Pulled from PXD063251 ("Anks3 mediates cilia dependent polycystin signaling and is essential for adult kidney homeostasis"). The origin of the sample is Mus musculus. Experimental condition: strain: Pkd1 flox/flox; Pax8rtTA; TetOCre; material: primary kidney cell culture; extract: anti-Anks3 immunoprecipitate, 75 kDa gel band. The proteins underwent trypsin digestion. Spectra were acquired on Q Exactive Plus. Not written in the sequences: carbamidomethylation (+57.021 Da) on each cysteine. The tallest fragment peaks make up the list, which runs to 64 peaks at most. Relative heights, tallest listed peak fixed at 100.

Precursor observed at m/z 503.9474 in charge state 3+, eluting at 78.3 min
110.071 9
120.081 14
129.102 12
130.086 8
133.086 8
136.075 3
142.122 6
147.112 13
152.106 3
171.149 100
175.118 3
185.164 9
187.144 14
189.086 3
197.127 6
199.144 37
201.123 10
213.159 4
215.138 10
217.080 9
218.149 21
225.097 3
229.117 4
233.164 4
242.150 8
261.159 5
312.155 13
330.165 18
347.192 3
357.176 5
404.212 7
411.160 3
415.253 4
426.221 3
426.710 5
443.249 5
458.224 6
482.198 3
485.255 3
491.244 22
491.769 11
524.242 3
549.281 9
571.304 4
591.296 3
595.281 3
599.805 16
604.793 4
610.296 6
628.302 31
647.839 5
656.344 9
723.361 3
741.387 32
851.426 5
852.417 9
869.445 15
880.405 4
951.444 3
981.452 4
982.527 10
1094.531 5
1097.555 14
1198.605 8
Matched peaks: 147.11 is y1 +K, 218.15 is y2 +A, 347.19 is y3 +E, 404.21 is y4 +G, 491.24 is y5 +S, 628.30 is y6 +H, 741.39 is y7 +L, 869.45 is y8 +Q, 982.53 is y9 +L, 491.77 is y9++, 1097.56 is y10 +D, 549.28 is y10++, 1198.61 is y11 +T, 599.81 is y11++, 656.34 is y12++ +L, 199.14 is b2 +VV, 129.10 is y1-H2O, 130.09 is y1-NH3, 201.12 is y2-NH3, 330.17 is y3-NH3, 610.30 is y6-H2O, 852.42 is y8-NH3, 426.22 is y8-H2O++, 426.71 is y8-NH3++, 591.30 is y11-NH3++, 647.84 is y12-NH3++, 171.15 is a2, 185.16 is int VL-CO, 187.14 is int LT-CO, 189.09 is int TD-CO, 197.13 is int LT-H2O, 213.16 is int VL, 215.14 is int LT, 217.08 is int TD, 225.10 is int HS, 229.12 is int DL, 242.15 is int LQ, 357.18 is int DLQ, 411.16 is int HSGE, 443.25 is int LTDL, 458.22 is int TDLQ, 110.07 is imm. H
Peptide call: VVLTDLQLHSGEAK - 0.99
Molecular formula: C66H112N18O22
Calculated monoisotopic mass: 1508.8199 Da
Mass error: +0.3 ppm
Matched intensity: 83%
Bond coverage: 12 of 13
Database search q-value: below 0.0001
From protein: WD repeat and coiled-coil-containing protein (Wdcp, Q6NV72)
Position in protein: 34-47
Observed mass: 1508.820 Da